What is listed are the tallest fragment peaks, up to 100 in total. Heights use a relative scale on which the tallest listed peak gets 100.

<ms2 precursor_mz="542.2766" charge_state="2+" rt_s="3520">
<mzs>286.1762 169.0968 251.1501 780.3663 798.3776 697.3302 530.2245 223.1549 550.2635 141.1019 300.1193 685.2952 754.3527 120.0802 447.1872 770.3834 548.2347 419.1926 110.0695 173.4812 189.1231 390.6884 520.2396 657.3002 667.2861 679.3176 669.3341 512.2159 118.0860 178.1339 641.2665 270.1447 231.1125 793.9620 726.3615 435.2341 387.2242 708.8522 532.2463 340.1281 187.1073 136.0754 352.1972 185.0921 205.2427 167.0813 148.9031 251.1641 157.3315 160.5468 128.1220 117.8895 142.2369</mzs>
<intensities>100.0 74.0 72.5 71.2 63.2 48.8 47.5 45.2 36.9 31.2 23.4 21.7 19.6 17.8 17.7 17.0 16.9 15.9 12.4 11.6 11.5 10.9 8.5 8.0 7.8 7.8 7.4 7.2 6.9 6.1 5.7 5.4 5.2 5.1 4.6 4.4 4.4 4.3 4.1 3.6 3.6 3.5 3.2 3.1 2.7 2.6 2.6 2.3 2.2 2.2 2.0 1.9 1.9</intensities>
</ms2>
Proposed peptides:
1) HLPSDFTPAV 99%
PTMs: none
Precursor mass error: -0.9 ppm
Intensity explained: 77%
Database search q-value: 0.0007
Organism: Bos taurus
Observed mass: 1082.539 Da
Order not shown by the fragments: H1-L2, P3-S4
Fragment matches: H immonium 110.0695 | y1 118.0860 | F immonium 120.0802 | int PA-CO 141.1019 | int PS-H2O 167.0813 | int PA 169.0968 | int PS 185.0921 | y2 189.1231 | a2 223.1549 | b2 251.1501 | int TPA 270.1447 | y3 286.1762 | int PSD 300.1193 | y4 387.2242 | b7-H2O²⁺ 390.6884 | b4 435.2341 | int PSDF 447.1872 | b5-H2O 532.2463 | int PSDFT 548.2347 | b5 550.2635 | a6 669.3341 | b6-H2O 679.3176 | b6 697.3302 | a7 770.3834 | b7-H2O 780.3663 | b7 798.3776

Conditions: The sample is from Homo sapiens. The sample: run type: fraction series; strain: SK-N-MC expressing HLA-A*02:01; material: cells; health: Ewing sarcoma; treatment: untreated; extract: HLA class I peptides (bb7.2 immunoprecipitation); fraction: 9. The peptides under study were measured in the absence of a protease digestion step. Mass spectrometer used: Orbitrap Fusion.